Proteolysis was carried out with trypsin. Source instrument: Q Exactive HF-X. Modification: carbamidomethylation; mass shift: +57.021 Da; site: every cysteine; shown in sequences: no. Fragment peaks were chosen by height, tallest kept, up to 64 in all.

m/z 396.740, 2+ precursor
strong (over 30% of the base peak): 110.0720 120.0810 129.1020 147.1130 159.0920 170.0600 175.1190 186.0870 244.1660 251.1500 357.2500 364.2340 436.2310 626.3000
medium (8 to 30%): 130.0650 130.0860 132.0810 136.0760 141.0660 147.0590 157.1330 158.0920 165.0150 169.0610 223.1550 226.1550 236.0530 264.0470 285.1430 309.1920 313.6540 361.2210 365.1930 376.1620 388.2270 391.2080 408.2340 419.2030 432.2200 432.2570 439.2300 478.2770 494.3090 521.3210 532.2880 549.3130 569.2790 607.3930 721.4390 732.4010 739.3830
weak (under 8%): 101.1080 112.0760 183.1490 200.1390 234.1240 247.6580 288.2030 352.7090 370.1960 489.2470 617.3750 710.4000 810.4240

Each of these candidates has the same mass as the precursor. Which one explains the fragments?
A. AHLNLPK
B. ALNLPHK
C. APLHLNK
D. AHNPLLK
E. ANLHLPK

E. Matched b and y fragment ions: 7 for A, 5 for B, 3 for C, 3 for D and 11 for E.

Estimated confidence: 0.99
Peak assignments: 101.1080 [K immonium], 110.0720 [H immonium], 129.1020 [y1-H2O], 130.0860 [y1-NH3], 147.1130 [y1], 158.0920 [a2], 169.0610 [b2-NH3], 186.0870 [b2], 226.1550 [y2-H2O], 244.1660 [y2], 247.6580 [y4 2+], 352.7090 [y6-NH3 2+], 357.2500 [y3], 361.2210 [y6 2+], 364.2340 [int. LHL], 365.1930 [int. NLH], 388.2270 [parent-NH3 2+], 408.2340 [a4], 419.2030 [b4-NH3], 436.2310 [b4], 478.2770 [int. NLHL], 494.3090 [y4], 521.3210 [a5], 532.2880 [b5-NH3], 549.3130 [b5], 607.3930 [y5], 721.4390 [y6]